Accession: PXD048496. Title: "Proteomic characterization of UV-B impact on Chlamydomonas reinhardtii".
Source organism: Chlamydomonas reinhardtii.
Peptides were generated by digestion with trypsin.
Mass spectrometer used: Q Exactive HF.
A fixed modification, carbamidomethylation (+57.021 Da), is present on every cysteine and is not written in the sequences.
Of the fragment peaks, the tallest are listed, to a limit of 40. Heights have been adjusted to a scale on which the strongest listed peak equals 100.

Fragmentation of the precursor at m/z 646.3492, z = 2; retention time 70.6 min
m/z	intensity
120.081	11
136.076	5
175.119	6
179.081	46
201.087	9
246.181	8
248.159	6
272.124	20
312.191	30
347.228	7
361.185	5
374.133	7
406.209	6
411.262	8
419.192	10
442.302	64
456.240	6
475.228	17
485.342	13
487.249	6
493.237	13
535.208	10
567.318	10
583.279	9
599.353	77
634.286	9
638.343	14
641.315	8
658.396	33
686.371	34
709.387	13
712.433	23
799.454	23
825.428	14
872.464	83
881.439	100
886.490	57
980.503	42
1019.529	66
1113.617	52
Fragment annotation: y2 = 248.159 | y3 = 347.228 | y5 = 567.318 | y6 = 638.343 | y7 = 709.387 | y9 = 881.439 | y10 = 980.503 | b3 = 312.191 | b4 = 411.262 | int. VGD = 272.124 | imm(Y) = 136.076
Candidates: {"(fo)-VALVGDAAGYVTK": "fairly confident"}
PTMs: formylation on the N-terminus
Formula: C58H94N14O19
Intensity explained: 26%
Cleavages seen: 7 of 12
Organism: Chlamydomonas reinhardtii
Measured neutral mass: 1290.684 Da
Order not fixed by the main ion series: V1-L3, G5-D6, G9-Y10, T12-K13